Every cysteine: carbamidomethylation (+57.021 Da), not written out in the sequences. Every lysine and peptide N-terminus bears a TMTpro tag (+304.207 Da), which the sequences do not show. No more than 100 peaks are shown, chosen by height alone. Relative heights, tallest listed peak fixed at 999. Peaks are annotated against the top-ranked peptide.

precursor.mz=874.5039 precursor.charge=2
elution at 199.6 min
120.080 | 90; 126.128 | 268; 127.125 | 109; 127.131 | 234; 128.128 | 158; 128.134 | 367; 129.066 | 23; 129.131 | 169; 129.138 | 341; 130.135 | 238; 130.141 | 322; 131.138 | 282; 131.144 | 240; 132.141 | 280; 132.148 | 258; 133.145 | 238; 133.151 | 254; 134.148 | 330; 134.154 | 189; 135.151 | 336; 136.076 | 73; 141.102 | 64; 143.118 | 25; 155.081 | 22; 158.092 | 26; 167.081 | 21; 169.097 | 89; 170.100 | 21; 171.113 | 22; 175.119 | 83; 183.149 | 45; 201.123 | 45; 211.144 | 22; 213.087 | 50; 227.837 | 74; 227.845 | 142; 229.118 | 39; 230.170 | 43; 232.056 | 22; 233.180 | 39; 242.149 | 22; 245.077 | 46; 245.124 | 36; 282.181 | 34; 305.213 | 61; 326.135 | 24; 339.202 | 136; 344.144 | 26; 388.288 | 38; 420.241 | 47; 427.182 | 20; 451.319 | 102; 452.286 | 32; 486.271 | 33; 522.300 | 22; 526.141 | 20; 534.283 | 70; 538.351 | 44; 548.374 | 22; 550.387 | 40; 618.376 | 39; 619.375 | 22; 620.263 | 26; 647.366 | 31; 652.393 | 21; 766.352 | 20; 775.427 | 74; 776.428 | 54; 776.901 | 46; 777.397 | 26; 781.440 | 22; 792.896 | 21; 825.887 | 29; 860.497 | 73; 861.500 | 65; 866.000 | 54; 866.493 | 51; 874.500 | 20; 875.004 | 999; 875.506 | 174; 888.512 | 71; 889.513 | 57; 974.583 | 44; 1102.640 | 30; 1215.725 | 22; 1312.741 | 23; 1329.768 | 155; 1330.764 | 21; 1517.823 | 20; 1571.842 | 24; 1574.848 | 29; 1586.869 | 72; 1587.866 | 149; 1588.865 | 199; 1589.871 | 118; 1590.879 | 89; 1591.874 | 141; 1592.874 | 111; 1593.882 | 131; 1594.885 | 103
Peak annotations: 175.119 (y1 +R), 522.300 (y4 +FLS), 860.497 (y7 +PLQ), 420.241 (b1 +D), 534.283 (b2 +N), 647.366 (b3 +L), 775.427 (b4 +Q), 888.512 (b5 +L), 158.092 (y1-NH3), 245.124 (y2-NH3), 874.500 (precursor²⁺), 120.080 (imm(F)), 305.213 (tag ion), 126.128 (tag reporter), 127.125 (tag reporter), 127.131 (tag reporter), 128.128 (tag reporter), 128.134 (tag reporter), 129.131 (tag reporter), 129.138 (tag reporter), 130.135 (tag reporter), 130.141 (tag reporter), 131.138 (tag reporter), 131.144 (tag reporter), 132.141 (tag reporter), 132.148 (tag reporter), 133.145 (tag reporter), 133.151 (tag reporter), 134.148 (tag reporter), 134.154 (tag reporter), 135.151 (tag reporter), 776.428 (b4 iso1), 861.500 (y7 iso1), 889.513 (b5 iso1)
Best match: DNLQLPLQFLSR
ID confidence: very high, 99%
Calculated monoisotopic mass: 1746.9953 Da | Error: -1.2 ppm | Share of listed intensity explained: 55% | Bond coverage: 7 of 11 | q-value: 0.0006 | Residues whose order the peaks leave open: P6-Q8, F9-S11

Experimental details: The sample under study is from Homo sapiens. Sample details: method: TMTpro 18-plex, Orbitrap HCD MS2. Proteolysis was carried out with trypsin. Acquired with HCD fragmentation.